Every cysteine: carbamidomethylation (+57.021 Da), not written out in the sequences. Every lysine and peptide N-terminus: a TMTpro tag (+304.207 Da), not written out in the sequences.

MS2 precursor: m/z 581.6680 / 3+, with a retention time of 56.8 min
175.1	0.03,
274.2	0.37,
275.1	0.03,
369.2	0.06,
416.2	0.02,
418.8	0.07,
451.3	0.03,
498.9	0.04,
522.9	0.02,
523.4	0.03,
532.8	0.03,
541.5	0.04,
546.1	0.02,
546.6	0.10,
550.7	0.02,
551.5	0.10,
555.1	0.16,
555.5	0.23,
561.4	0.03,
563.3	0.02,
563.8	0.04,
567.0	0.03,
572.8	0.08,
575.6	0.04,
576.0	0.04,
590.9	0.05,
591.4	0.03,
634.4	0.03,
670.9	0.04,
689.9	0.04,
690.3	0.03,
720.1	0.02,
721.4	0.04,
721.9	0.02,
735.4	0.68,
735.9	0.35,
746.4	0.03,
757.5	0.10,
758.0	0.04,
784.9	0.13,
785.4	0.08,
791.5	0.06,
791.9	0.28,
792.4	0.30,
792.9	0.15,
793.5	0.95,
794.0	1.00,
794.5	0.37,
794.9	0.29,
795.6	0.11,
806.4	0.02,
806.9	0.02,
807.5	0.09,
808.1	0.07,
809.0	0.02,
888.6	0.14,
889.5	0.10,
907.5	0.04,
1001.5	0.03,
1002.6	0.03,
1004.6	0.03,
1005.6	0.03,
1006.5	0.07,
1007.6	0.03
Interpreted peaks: 175.1: y1, 274.2: y2, 563.3: y4, 634.4: y5, 907.5: y7, 1006.5: y8, 555.5: b4(2+), 590.9: b5(2+), 670.9: b6(2+), 735.4: b7(2+), 784.9: b8(2+), 546.6: b4-H2O(2+), 1007.6: y8 iso1
Likeliest peptide: KVCLACEVR
Assignment confidence: secure
Other contenders: -
Mods: only the fixed ones; Share of listed intensity explained: 24%; Backbone bonds with an ion: 7 of 8; Protein's organism: Streptomyces formicae; Residues whose order the peaks leave open: C3-L4

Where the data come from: Organism(s): Streptomyces formicae. The study examines how the formicamycin biosynthetic gene cluster in Streptomyces formicae is regulated by its pathway-specific regulators, including the redox-sensitive MarR-family repressor ForJ. Whole-cell proteomics compared wild type with a forJ deletion mutant grown on solid medium, using TMT16plex multiplexing with high-pH reversed-phase fractionation. Recorded for this sample: material: whole-cell biomass; medium: SFM agar; time: 5 days growth. Digest: trypsin. The instrument in this experiment was Orbitrap Eclipse; ions were fragmented by CID. Fragment m/z values are accurate only to about 0.5.